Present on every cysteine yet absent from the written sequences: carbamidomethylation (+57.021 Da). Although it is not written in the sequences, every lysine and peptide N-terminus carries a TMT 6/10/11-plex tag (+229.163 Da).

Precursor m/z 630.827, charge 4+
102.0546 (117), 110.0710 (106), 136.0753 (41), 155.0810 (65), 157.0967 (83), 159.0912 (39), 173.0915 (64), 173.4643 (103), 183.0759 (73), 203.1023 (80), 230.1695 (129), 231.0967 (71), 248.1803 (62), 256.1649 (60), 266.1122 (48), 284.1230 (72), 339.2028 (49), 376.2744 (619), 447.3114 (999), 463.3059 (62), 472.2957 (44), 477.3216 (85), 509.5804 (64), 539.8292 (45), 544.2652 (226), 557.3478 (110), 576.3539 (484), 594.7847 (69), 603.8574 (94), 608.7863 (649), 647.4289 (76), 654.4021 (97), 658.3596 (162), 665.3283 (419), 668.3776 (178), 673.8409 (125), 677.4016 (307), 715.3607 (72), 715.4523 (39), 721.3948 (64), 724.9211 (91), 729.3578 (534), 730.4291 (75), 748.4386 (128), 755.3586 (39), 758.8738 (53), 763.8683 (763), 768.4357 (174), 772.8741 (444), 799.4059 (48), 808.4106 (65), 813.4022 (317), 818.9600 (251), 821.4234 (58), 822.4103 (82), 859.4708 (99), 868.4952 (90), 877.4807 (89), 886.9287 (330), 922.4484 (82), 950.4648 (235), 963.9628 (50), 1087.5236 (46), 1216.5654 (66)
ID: ELADYEHELQSVEATEAK
Posterior probability: 99%
Mods: only the fixed ones; Matched intensity: 76%; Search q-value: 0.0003; Organism: Chaetomium thermophilum; Precursor neutral mass: 2519.279 Da
Ion assignments:
102.0546 117 immonium E
110.0710 106 immonium H
136.0753 41 immonium Y
155.0810 65 AT-H2O internal
157.0967 83 unknown
159.0912 39 unknown
173.0915 64 AT internal
173.4643 103 unknown
183.0759 73 unknown
203.1023 80 TE-CO internal
230.1695 129 cleaved tag
231.0967 71 TE internal
248.1803 62 unknown
256.1649 60 unknown
266.1122 48 unknown
284.1230 72 unknown
339.2028 49 y4++
376.2744 619 y1
447.3114 999 y2
463.3059 62 unknown
472.2957 44 b2
477.3216 85 unknown
509.5804 64 unknown
539.8292 45 unknown
544.2652 226 b7++
557.3478 110 unknown
576.3539 484 y3
594.7847 69 unknown
603.8574 94 unknown
608.7863 649 b8++
647.4289 76 unknown
654.4021 97 unknown
658.3596 162 b4
665.3283 419 b9++
668.3776 178 unknown
673.8409 125 unknown
677.4016 307 y4
715.3607 72 unknown
715.4523 39 unknown
721.3948 64 unknown
724.9211 91 unknown
729.3578 534 b10++
730.4291 75 y5-H2O
748.4386 128 y5
755.3586 39 unknown
758.8738 53 unknown
763.8683 763 b11-H2O++
768.4357 174 unknown
772.8741 444 b11++
799.4059 48 unknown
808.4106 65 unknown
813.4022 317 b12-H2O++
818.9600 251 unknown
821.4234 58 b5
822.4103 82 b12++
859.4708 99 y6-H2O
868.4952 90 unknown
877.4807 89 y6
886.9287 330 b13++
922.4484 82 b14++
950.4648 235 b6
963.9628 50 b15-H2O++
1087.5236 46 b7
1216.5654 66 b8

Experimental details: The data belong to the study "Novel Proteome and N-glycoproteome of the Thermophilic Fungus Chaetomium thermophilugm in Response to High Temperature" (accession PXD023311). Source species: Thermochaetoides thermophila. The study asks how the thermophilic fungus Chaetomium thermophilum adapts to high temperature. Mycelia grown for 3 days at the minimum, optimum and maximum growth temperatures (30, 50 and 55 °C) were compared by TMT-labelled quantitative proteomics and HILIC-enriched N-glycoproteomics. Experimental condition: strain: CGMCC 3.17990; material: mycelium; medium: CCM medium; time: 3 days growth; temperature: 30, 50 and 55 °C mixed in one TMT set; fraction: 7. Digestion was done with trypsin. How were the spectra acquired? On Q Exactive Plus, using HCD.